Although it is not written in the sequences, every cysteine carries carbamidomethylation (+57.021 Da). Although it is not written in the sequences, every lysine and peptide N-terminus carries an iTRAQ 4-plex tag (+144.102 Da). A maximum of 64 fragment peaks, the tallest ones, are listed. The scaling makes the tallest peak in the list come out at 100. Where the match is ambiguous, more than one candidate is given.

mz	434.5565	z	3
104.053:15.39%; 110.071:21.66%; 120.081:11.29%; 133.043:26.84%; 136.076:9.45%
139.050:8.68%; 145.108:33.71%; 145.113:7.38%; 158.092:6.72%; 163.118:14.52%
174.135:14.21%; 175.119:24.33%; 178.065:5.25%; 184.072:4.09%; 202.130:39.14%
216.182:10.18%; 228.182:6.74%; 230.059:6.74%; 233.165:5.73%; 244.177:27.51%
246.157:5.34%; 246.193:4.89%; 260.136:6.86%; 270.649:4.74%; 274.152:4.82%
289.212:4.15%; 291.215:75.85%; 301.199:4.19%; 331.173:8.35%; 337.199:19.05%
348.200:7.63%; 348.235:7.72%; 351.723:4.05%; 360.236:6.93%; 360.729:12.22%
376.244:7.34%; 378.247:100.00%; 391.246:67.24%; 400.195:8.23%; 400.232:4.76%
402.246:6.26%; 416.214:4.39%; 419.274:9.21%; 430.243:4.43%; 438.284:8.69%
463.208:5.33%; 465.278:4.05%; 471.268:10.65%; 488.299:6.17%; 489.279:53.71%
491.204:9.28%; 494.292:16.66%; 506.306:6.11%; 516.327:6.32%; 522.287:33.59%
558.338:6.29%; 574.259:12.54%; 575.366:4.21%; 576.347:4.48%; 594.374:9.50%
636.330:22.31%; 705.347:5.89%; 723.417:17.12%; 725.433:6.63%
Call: VFMNCQSK - firm, 99%
Molecular formula: C50[13C]6H92N14[15N]2O15S2 | Theoretical neutral mass: 1300.6511 Da | Cleavages seen: 7 of 7 | Protein match: UDP-glucose:glycoprotein glucosyltransferase 1 (Uggt1, Q6P5E4) | Precursor neutral mass: 1300.648 Da | Order not shown by the fragments: none
Peak labels:
104.053	imm(M)
120.081	imm(F)
133.043	imm(C(cam))
145.108	intact tag
216.182	a(1)
244.177	b(1)
291.215	y(1)
360.236	y(2)-H2O
378.247	y(2)
391.246	b(2)
488.299	y(3)-H2O
489.279	y(3)-NH3
494.292	a(3)
506.306	y(3)
522.287	b(3)
636.330	b(4)

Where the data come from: Sample organism: Mus musculus. Digested with trypsin. MS/MS acquired on Q Exactive.